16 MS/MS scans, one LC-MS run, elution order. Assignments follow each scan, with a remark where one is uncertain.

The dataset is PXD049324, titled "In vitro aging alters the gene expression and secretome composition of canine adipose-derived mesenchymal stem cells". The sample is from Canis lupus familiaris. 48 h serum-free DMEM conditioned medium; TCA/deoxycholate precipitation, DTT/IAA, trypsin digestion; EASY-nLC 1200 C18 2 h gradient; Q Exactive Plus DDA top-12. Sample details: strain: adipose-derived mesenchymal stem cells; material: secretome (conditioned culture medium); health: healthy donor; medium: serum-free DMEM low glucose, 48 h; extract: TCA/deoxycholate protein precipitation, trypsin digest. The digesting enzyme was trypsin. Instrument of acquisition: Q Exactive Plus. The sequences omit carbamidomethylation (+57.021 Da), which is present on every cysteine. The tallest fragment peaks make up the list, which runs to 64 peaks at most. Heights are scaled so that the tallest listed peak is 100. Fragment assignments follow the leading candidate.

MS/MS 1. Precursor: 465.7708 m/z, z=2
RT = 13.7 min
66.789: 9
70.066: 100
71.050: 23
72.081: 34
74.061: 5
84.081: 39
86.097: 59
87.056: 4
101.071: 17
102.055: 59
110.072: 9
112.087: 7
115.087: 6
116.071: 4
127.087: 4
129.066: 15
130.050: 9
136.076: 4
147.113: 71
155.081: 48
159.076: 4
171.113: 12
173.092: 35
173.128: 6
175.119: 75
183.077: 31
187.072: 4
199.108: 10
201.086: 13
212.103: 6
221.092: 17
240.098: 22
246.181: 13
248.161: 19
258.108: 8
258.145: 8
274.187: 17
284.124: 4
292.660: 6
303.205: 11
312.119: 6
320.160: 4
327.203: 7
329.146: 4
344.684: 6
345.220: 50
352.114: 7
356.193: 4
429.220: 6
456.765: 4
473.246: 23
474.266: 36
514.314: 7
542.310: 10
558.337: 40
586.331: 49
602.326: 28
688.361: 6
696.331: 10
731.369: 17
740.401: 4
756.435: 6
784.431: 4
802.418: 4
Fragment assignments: none
Best candidate: unidentified

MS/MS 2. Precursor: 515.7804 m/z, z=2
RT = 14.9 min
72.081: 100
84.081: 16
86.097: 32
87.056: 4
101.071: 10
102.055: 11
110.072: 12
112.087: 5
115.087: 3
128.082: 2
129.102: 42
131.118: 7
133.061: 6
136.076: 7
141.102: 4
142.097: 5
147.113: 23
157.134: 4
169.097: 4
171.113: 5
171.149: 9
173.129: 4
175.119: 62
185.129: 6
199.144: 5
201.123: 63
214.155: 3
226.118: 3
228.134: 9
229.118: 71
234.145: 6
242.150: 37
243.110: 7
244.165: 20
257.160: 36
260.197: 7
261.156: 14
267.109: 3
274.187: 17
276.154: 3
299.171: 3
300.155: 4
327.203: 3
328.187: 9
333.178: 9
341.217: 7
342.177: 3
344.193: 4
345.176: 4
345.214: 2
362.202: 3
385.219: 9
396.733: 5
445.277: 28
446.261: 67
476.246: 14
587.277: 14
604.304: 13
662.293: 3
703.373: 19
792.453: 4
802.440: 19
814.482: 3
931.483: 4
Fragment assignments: 147.11 is y1+ +K, 234.15 is y2+ +S, 362.20 is y3+ +Q, 476.25 is y4+ +N, 604.30 is y5+ +Q, 703.37 is y6+ +V, 802.44 is y7+ +V, 931.48 is y8+ +E, 229.12 is b2+ +VE, 328.19 is b3+ +V, 129.10 is y1-H2O+, 344.19 is y3-H2O+, 345.18 is y3-NH3+, 587.28 is y5-NH3+, 201.12 is a2+, 327.20 is int. VVQ, 342.18 is int. VQN, 72.08 is immonium V, 84.08 is immonium K-NH3, 87.06 is immonium N, 101.07 is immonium Q, 102.06 is immonium E
Best candidate: VEVVQNQSK [very strong, 99%]

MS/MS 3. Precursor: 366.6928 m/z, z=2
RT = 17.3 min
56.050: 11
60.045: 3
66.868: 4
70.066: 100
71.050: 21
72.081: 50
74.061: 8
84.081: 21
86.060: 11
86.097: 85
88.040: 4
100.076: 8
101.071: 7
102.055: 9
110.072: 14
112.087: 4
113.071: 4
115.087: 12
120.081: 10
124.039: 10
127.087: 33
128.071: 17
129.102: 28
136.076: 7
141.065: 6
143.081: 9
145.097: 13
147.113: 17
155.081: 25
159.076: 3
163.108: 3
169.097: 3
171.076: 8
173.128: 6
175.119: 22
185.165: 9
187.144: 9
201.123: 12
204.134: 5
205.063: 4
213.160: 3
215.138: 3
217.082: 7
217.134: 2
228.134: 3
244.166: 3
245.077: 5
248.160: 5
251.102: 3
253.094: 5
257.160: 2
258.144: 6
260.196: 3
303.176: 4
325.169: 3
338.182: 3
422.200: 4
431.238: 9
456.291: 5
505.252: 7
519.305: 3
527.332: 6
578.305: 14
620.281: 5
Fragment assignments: none
Best candidate: unknown

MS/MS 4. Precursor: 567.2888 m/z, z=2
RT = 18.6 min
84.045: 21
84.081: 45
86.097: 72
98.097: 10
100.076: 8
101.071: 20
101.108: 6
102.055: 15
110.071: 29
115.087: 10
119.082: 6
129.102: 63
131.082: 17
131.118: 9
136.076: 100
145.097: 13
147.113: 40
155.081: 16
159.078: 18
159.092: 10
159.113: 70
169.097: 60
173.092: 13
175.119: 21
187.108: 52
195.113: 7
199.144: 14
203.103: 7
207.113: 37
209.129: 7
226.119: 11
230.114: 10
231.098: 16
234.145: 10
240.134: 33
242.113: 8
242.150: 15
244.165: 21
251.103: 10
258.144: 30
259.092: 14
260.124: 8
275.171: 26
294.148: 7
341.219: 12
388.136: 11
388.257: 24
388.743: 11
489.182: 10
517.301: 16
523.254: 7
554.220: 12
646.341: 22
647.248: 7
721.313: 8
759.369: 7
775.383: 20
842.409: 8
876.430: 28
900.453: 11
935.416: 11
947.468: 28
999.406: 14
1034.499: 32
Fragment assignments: 147.11 is y1+ +K, 275.17 is y2+ +Q, 388.26 is y3+ +L, 517.30 is y4+ +E, 646.34 is y5+ +E, 775.38 is y6+ +E, 876.43 is y7+ +T, 947.47 is y8+ +A, 1034.50 is y9+ +S, 187.11 is b2+ +VS, 258.14 is b3+ +A, 129.10 is y1-H2O+, 169.10 is b2-H2O+, 240.13 is b3-H2O+, 159.11 is a2+, 131.08 is int. SA-CO, 145.10 is int. AT-CO, 155.08 is int. AT-H2O, 159.08 is int. SA, 173.09 is int. AT, 203.10 is int. TE-CO, 231.10 is int. TE, 242.11 is int. SAT-H2O, 242.15 is int. LQ, 259.09 is int. EE, 260.12 is int. SAT, 388.14 is int. EEE, 489.18 is int. TEEE, 84.05 is immonium E-H2O, 84.08 is immonium K-NH3, 86.10 is immonium L/I, 101.07 is immonium Q, 101.11 is immonium K, 102.06 is immonium E
Best candidate: VSATEEELQK [very strong, 99%]

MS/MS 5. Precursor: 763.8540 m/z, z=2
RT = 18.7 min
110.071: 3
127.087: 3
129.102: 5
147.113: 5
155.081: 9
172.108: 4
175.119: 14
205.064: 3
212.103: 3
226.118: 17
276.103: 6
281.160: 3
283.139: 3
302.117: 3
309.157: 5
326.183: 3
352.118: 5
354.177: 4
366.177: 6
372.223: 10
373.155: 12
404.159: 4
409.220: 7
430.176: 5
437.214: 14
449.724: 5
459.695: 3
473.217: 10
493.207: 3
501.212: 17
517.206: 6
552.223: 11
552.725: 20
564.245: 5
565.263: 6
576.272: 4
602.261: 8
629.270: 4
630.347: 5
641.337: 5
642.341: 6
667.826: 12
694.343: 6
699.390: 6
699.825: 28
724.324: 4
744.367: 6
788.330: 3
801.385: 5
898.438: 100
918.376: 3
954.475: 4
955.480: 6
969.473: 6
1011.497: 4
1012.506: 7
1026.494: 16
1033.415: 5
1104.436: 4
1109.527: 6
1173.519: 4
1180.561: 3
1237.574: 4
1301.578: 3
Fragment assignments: 175.12 is y1+ +R, 576.27 is y6+, 744.37 is y8+ +PA, 801.39 is y9+ +G, 898.44 is y10+ +P, 449.72 is y10++, 969.47 is y11+ +A, 1026.49 is y12+ +G, 1173.52 is y13+ +M(ox), 1301.58 is y15+ +GA, 699.83 is y16++ +P, 226.12 is b3+ +GAP, 283.14 is b4+ +G, 354.18 is b5+ +A, 501.21 is b6+ +M(ox), 629.27 is b8+ +GA, 1237.57 is b16+, 1109.53 is y13-CH4SO+, 667.83 is y16-CH4SO++, 437.21 is b6-CH4SO+, 326.18 is a5+, 473.22 is a6+, 127.09 is int. PG-CO, 155.08 is int. PG, 205.06 is int. M(ox)G, 276.10 is int. GAM(ox), 373.16 is int. PGAM(ox), 430.18 is int. PGAM(ox)G
Best candidate: GAPGAM(ox)GAPGPAGATGDR [very strong, 99%]

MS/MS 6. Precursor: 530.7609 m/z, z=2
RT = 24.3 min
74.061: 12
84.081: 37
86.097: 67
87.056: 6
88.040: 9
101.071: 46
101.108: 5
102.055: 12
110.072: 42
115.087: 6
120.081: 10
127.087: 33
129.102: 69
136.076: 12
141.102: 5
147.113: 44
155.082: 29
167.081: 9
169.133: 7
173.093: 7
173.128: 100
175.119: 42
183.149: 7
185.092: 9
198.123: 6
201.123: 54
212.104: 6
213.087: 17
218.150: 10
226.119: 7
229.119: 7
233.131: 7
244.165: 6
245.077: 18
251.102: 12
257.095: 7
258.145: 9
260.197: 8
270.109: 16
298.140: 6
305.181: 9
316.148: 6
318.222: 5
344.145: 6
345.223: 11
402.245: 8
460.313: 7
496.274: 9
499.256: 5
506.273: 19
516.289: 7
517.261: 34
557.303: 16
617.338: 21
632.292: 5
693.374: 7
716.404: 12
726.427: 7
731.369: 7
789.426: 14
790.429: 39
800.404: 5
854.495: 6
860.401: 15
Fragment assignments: 147.11 is y1+ +K, 218.15 is y2+ +A, 305.18 is y3+ +S, 517.26 is y5+ +PD, 632.29 is y6+ +D, 860.40 is y8+ +DL, 201.12 is b2+ +TV, 316.15 is b3+ +D, 129.10 is y1-H2O+, 499.26 is y5-H2O+, 298.14 is b3-H2O+, 74.06 is a1+, 173.13 is a2+, 344.15 is int. DLD, 84.08 is immonium K-NH3, 86.10 is immonium L/I, 88.04 is immonium D, 101.11 is immonium K
Best candidate: TVDLDPDSAK [very strong, 99%]

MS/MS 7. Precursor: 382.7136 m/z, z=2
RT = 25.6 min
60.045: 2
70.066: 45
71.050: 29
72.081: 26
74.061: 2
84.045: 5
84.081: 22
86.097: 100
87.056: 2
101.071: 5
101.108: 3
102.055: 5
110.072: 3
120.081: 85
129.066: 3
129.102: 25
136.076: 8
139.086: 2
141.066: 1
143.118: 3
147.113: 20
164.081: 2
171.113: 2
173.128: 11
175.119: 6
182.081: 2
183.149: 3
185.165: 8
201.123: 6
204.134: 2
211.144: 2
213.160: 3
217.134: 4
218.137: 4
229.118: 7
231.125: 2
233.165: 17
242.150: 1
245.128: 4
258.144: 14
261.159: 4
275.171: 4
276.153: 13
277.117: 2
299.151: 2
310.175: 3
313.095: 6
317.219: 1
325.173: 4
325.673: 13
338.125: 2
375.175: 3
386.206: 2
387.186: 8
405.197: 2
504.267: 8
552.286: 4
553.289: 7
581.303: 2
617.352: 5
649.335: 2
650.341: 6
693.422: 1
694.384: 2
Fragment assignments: none
Best candidate: none found

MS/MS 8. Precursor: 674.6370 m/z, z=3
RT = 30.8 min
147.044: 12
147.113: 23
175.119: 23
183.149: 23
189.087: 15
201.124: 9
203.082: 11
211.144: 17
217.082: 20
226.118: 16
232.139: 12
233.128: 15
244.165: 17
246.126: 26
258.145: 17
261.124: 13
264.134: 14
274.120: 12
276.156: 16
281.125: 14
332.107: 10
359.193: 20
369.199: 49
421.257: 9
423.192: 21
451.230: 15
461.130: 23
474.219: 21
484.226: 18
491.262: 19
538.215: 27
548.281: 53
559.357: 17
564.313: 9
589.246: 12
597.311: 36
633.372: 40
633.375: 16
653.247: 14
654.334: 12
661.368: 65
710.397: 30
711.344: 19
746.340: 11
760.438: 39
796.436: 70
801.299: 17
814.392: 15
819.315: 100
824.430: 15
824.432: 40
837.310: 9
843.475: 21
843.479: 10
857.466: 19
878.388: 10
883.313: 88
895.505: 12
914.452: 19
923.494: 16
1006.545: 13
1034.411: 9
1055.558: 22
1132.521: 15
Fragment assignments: none
Best candidate: no confident match

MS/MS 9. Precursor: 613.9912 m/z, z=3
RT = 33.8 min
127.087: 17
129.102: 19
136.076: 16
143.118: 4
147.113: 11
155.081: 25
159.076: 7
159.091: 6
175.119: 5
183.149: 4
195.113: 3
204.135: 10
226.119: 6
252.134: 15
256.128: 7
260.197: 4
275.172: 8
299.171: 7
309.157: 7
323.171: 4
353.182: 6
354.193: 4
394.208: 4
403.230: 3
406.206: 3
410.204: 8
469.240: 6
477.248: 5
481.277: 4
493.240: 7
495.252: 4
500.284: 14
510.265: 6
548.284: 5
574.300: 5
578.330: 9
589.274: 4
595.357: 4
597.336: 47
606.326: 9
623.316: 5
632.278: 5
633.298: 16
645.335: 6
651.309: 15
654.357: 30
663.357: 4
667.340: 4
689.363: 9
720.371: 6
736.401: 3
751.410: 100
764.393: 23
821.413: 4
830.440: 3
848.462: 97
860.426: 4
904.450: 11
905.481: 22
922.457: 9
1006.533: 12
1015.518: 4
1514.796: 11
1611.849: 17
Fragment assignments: none
Best candidate: unknown

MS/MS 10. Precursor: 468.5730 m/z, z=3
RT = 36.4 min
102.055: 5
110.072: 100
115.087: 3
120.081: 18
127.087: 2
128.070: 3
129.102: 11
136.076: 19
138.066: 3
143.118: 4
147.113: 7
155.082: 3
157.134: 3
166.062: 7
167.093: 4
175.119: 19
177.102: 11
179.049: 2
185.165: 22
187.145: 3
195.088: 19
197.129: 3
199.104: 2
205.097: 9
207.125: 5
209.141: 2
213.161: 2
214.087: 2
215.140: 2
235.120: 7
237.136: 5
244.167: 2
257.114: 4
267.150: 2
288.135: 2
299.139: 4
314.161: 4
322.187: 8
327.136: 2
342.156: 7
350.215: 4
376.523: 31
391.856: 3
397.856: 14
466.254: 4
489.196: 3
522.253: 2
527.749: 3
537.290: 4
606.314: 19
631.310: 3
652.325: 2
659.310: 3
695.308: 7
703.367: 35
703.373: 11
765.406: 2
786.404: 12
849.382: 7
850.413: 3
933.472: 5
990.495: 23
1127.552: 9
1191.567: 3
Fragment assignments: 175.12 is y1+ +R, 322.19 is y2+ +F, 606.31 is y4+ +HF, 703.37 is y5+ +P, 527.75 is y8++ +GFM(ox), 397.86 is y9+++ +H, 213.16 is b2+ +LV, 350.22 is b3+ +H, 786.40 is y6-CH4SO+, 933.47 is y7-CH4SO+, 990.50 is y8-CH4SO+, 1127.55 is y9-CH4SO+, 185.17 is a2+, 167.09 is int. HG-CO, 177.10 is int. GF-CO, 195.09 is int. HG, 205.10 is int. GF, 207.13 is int. PH-CO, 209.14 is int. VH-CO, 235.12 is int. PH, 237.14 is int. VH, 342.16 is int. HGF, 110.07 is immonium H, 120.08 is immonium F
Best candidate: LVHGFM(ox)PHFFR [very strong, 99%]

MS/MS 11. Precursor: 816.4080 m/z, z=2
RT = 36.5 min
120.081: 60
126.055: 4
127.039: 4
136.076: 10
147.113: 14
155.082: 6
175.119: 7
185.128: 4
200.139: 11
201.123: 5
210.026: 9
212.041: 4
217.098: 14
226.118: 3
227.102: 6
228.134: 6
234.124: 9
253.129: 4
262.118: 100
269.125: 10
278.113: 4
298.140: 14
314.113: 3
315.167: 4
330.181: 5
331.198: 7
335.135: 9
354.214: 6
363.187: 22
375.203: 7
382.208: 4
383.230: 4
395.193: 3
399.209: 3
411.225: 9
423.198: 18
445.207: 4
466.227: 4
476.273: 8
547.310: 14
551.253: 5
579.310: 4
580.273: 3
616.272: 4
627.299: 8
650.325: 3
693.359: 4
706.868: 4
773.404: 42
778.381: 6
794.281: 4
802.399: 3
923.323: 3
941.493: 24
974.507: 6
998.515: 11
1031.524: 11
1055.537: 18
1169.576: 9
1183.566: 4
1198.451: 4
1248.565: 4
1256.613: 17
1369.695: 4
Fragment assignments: none
Best candidate: no reliable match

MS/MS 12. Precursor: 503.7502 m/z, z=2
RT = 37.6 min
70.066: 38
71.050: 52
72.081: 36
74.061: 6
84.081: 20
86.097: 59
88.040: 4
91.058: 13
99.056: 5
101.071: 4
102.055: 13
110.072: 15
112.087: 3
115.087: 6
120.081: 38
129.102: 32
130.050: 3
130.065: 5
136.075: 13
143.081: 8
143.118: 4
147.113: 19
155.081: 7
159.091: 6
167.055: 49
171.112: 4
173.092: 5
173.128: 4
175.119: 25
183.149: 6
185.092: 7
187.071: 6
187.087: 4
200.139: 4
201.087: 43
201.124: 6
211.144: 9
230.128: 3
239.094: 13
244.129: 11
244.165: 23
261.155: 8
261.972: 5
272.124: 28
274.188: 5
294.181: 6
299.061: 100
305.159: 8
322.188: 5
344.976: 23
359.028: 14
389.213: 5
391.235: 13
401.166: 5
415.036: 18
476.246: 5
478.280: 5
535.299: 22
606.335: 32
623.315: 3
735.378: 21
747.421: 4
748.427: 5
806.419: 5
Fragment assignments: 175.12 is y1+ +R, 322.19 is y2+ +F, 478.28 is y4+ +GV, 535.30 is y5+ +G, 606.34 is y6+ +A, 735.38 is y7+ +E, 806.42 is y8+ +A, 130.05 is b1+ +(ac)-S, 201.09 is b2+ +A, 272.12 is b3+ +A, 401.17 is b4+ +E, 305.16 is y2-NH3+, 102.06 is a1+, 173.09 is a2+, 244.13 is a3+, 72.08 is immonium V, 112.09 is immonium R-NH3, 120.08 is immonium F
Best candidate: (ac)-SAAEAGGVFR [very strong, 99%]

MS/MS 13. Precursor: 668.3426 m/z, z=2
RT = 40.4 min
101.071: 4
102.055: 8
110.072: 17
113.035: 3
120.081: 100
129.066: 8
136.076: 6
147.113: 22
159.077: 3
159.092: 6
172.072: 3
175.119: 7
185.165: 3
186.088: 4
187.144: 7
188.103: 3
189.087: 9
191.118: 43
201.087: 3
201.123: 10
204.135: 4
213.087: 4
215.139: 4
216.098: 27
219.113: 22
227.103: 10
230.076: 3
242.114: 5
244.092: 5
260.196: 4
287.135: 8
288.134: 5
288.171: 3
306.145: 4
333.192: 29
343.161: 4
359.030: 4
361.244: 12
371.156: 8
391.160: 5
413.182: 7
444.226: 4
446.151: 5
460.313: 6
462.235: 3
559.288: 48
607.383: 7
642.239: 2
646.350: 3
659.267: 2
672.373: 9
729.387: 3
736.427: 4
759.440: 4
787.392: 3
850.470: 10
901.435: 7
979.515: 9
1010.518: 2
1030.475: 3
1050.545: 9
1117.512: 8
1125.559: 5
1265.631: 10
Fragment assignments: none
Best candidate: unidentified
A peptide near this m/z would explain some peaks: FASENDLPEWK (2+), giving 147.11 is y1+, 219.11 is b2+, 306.15 is b3+, 333.19 is y2+, 462.24 is y3+, 559.29 is y4+, 672.37 is y5+, 901.44 is y7+, 1117.51 is y9+

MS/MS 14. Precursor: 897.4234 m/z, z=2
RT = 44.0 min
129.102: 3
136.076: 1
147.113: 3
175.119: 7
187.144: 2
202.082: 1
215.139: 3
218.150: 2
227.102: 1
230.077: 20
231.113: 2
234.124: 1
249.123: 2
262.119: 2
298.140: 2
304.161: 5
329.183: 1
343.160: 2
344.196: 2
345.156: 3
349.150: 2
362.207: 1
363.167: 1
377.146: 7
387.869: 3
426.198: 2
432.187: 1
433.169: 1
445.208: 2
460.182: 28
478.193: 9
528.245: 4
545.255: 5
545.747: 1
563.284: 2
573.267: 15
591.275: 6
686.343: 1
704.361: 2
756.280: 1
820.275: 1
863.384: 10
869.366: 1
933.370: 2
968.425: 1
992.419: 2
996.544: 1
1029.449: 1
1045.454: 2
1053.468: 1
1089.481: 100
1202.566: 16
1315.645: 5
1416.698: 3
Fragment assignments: none
Best candidate: unknown

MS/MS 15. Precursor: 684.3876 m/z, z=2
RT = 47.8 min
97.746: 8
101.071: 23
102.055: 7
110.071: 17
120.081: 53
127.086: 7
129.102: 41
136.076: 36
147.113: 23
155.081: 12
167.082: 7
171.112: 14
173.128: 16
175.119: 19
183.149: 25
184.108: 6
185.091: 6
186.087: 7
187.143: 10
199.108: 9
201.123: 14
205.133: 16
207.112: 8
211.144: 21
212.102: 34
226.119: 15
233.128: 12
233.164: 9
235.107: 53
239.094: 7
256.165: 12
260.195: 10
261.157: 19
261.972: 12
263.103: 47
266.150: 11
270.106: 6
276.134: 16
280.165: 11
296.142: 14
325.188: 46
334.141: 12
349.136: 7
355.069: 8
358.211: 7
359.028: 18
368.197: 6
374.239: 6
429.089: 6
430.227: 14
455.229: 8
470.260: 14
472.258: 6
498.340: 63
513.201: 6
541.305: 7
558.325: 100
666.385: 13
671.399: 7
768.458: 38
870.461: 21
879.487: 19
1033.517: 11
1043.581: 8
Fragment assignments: 147.11 is y1+ +K, 261.16 is y2+ +N, 374.24 is y3+ +L, 558.33 is y5+ +PS, 671.40 is y6+ +I, 768.46 is y7+ +P, 1043.58 is y9+ +FQ, 212.10 is b2+ +NP, 325.19 is b3+ +L, 472.26 is b4+ +F, 129.10 is y1-H2O+, 541.31 is y5-NH3+, 879.49 is y8-NH3+, 455.23 is b4-NH3+, 184.11 is a2+, 358.21 is int. PLF, 101.07 is immonium Q, 120.08 is immonium F
Best candidate: NPLFQPIPSLNK [very strong, 99%]

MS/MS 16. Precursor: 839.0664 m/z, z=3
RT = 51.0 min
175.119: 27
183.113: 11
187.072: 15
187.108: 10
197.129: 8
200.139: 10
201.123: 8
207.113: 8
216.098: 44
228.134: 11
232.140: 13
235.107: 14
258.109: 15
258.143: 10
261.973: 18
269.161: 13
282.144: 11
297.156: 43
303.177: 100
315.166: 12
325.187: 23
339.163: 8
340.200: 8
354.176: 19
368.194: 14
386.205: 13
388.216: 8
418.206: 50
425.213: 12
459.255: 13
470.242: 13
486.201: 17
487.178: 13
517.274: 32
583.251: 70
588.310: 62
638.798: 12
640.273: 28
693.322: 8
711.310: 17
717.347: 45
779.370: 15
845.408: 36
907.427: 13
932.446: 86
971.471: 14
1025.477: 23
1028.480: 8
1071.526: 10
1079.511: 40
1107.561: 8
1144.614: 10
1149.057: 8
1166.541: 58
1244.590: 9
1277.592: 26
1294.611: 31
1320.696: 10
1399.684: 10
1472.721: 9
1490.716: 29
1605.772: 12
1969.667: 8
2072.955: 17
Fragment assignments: 175.12 is y1+ +R, 232.14 is y2+ +G, 303.18 is y3+ +A, 418.21 is y4+ +D, 517.27 is y5+ +V, 588.31 is y6+ +A, 717.35 is y7+ +E, 845.41 is y8+ +Q, 932.45 is y9+ +S, 1079.51 is y10+ +F, 1166.54 is y11+ +S, 1294.61 is y12+ +Q, 1490.72 is y14+ +PV, 1605.77 is y15+ +D, 2072.96 is y19+, 216.10 is b3+ +GAS, 315.17 is b4+ +V, 386.21 is b5+ +A, 1025.48 is b11+, 1277.59 is y12-NH3+, 638.80 is y12-H2O++, 1472.72 is y14-H2O+, 1028.48 is y19-NH3++, 297.16 is b4-H2O+, 368.19 is b5-H2O+, 425.21 is b6-H2O+, 187.07 is int. DA, 187.11 is int. SV, 197.13 is int. PV, 200.14 is int. VQ-CO, 207.11 is int. SF-CO, 228.13 is int. VQ, 235.11 is int. SF, 258.11 is int. QE, 258.14 is int. ASV, 282.14 is int. PPS, 325.19 is int. PVQ, 339.16 is int. GPPS, 486.20 is int. PSWD, 583.25 is int. PPSWD
Best candidate: GASVAGPPSWDPVQSFSQEAVDAGR [very strong, 99%]